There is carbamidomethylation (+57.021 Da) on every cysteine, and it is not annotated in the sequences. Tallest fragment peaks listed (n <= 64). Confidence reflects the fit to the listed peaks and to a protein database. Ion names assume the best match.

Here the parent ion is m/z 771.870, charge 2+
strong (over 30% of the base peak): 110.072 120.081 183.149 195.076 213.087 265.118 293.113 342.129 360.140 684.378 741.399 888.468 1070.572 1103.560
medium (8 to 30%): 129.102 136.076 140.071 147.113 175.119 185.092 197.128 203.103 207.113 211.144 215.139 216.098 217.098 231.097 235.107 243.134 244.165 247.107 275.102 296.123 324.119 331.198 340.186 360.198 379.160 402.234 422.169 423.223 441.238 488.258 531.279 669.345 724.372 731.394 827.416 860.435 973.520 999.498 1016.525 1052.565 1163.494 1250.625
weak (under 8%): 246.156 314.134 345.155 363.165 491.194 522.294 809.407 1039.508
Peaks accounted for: 175.119 is y1 +R, 246.156 is y2 +A, 360.198 is y3 +N, 488.258 is y4 +Q, 684.378 is y6 +PV, 741.399 is y7 +G, 888.468 is y8 +F, 1016.525 is y9 +Q, 1103.560 is y10 +S, 1250.625 is y11 +F, 293.113 is b2 +EY, 724.372 is y7-NH3, 999.498 is y9-NH3, 275.102 is b2-H2O, 422.169 is b3-H2O, 265.118 is a2, 197.128 is int PV, 207.113 is int FS-CO, 216.098 is int SQ, 217.098 is int FS-H2O, 235.107 is int FS, 345.155 is int FSQ-H2O, 363.165 is int FSQ, 120.081 is Imm-F, 136.076 is Imm-Y
Proposed sequence: EYFSQFGPVQNAR
Reliability: very high
Not ruled out: n/a
PTMs: none | Elemental formula: C70H99N19O21 | Explained intensity: 45% | Bond coverage: 10 of 12 | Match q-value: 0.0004 | Order not shown by the fragments: E1-Y2, P8-V9

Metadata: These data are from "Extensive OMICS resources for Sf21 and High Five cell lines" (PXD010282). The study's record names Spodoptera frugiperda and Trichoplusia ni. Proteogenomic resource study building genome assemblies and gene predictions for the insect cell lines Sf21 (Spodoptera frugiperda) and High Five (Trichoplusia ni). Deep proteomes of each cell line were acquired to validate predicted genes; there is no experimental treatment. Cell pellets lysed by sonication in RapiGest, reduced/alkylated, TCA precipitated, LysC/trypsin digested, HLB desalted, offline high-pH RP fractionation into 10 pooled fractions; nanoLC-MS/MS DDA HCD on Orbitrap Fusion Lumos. Recorded for this sample: strain: Sf21; material: cells; extract: tryptic peptides, high pH reversed-phase prefractionated; method: MaxQuant Andromeda peak list, HCD FTMS. Digested with trypsin. Fragment m/z values are singly charged equivalents where a charge could be assigned, and as recorded otherwise.